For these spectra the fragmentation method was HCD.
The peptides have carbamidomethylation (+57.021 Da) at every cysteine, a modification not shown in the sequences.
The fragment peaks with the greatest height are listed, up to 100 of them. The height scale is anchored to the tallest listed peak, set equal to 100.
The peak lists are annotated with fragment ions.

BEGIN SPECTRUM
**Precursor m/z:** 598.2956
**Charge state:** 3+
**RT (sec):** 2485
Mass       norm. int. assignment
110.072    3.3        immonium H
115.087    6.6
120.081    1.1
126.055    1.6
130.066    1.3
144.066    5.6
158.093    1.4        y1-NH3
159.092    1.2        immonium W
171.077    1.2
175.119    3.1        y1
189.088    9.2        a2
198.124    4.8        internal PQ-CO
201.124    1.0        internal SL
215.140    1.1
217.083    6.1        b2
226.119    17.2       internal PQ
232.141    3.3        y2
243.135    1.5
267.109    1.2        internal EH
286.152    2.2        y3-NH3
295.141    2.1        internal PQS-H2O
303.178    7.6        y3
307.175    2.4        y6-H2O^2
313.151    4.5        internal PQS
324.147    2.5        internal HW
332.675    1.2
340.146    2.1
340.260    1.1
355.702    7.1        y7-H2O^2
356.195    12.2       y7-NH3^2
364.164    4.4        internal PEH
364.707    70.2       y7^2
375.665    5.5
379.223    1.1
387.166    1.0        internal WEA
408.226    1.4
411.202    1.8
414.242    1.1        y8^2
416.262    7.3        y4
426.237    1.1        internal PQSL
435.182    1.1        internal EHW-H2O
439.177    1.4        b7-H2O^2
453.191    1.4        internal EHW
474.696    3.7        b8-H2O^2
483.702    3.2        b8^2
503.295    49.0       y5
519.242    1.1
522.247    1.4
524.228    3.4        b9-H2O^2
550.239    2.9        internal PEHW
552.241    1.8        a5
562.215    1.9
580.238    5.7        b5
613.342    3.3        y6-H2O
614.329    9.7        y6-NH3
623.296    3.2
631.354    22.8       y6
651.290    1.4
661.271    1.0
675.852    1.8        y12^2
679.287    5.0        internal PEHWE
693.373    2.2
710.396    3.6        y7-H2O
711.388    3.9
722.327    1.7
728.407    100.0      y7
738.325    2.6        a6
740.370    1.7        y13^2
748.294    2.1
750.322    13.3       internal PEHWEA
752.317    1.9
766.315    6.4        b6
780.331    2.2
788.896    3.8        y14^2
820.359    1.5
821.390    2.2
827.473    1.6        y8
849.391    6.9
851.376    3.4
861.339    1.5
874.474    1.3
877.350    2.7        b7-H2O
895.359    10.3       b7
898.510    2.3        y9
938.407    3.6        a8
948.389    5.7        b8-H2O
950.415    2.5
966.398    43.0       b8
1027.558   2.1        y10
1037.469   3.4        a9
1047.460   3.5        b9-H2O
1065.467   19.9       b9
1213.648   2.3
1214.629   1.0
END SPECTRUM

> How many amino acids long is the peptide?
16 residues.

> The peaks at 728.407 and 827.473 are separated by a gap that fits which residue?
The match is valine (V): gap 99.066, residue mass 99.068.

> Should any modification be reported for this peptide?
The answer is no.

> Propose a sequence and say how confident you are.
  DTPEHWEAVPQSLAGR: very high

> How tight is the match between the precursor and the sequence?
The calculated m/z is 598.2919, so the error is +6.1 ppm.